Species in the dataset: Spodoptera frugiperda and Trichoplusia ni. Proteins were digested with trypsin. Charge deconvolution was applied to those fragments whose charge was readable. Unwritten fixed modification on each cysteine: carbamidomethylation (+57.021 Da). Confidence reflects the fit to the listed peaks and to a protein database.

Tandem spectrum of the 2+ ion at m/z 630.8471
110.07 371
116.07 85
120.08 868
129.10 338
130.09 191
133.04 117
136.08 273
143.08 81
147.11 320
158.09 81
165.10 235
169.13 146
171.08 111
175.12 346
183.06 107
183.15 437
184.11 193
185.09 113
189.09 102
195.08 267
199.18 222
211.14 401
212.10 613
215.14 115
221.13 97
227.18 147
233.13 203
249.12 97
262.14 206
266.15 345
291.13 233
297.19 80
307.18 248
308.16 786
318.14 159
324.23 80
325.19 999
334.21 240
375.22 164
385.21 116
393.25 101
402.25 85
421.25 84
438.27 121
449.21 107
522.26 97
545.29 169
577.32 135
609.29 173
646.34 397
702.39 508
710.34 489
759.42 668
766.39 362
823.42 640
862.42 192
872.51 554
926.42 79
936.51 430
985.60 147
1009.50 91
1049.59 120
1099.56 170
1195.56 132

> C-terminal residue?
K = lysine.

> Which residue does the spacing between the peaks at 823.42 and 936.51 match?
Observed 113.09, residue mass 113.08, matched to leucine or isoleucine (L/I).

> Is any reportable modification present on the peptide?
Reportable modification: yes; oxidation on M8.

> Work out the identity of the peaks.
y1 147.11; y2 262.14; y3 375.22; y4 522.26; y5 609.29; y6 710.34; y7 823.42; y8 936.51; y9 1049.59; b2 212.10; b3 325.19; b4 438.27; y1-H2O 129.10; y1-NH3 130.09; y5-CH4SO 545.29; y6-CH4SO 646.34; y7-CH4SO 759.42; y8-CH4SO 872.51; y9-CH4SO 985.60; b2-NH3 195.08; b3-H2O 307.18; b3-NH3 308.16; b4-NH3 421.25; a2 184.11; a3 297.19; PLI internal 324.23; ITSM(+15.99) internal 449.21

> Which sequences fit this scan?
1. NPLIITSM(+15.99)LDK (secure)